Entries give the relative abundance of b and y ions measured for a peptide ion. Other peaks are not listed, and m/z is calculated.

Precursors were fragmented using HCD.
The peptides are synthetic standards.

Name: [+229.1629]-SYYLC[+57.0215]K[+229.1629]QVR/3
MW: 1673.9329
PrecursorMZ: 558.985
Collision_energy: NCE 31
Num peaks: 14
175.119 90 y1
317.202 13 b1
402.246 5 y3
460.271 4 y5++
480.266 24 b2
516.813 8 y6++
598.345 12 y7++
637.354 49 b6++
643.329 46 b3
679.876 28 y8++
701.384 91 b7++
750.918 100 b8++
756.413 19 b4
919.534 5 y5

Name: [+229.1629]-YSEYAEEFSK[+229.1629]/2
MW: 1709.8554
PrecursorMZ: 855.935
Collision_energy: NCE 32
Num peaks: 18
376.276 62 y1
393.234 89 b1
463.308 70 y2
480.266 41 b2
609.308 100 b3
610.376 69 y3
739.419 56 y4
772.371 63 b4
843.409 49 b5
868.461 45 y5
939.498 54 y6
972.451 54 b6
1101.494 59 b7
1102.562 54 y7
1231.604 17 y8
1248.562 26 b8
1318.636 50 y9
1335.594 13 b9

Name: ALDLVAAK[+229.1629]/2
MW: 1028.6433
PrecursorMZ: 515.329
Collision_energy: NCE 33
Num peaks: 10
185.128 14 b2
300.155 60 b3
376.276 25 y1
413.239 12 b4
447.313 40 y2
518.350 100 y3
583.345 1 b6
617.418 39 y4
730.502 7 y5
845.529 7 y6

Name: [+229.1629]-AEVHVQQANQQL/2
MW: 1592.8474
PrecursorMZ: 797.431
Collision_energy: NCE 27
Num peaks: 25
260.160 8 y2
301.207 1 b1
388.219 6 y3
430.250 4 b2
447.256 5 b6++
502.262 9 y4
511.285 14 b7++
529.318 10 b3
546.804 17 b8++
573.299 5 y5
603.825 24 b9++
666.377 18 b4
667.854 81 b10++
701.358 7 y6
731.884 100 b11++
765.446 28 b5
829.416 10 y7
893.504 18 b6
928.485 3 y8
1021.563 13 b7
1065.544 5 y9
1092.600 15 b8
1164.612 1 y10
1206.643 9 b9
1334.701 5 b10

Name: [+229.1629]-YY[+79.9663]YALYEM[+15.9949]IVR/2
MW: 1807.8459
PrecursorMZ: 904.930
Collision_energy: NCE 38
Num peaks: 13
175.119 100 y1
274.187 20 y2
387.271 18 y3
393.234 61 b1
534.307 5 y4
636.263 31 b2
799.327 31 b3
870.364 83 b4
939.497 2 y7
983.448 99 b5
1010.534 2 y8
1146.511 33 b6
1275.554 30 b7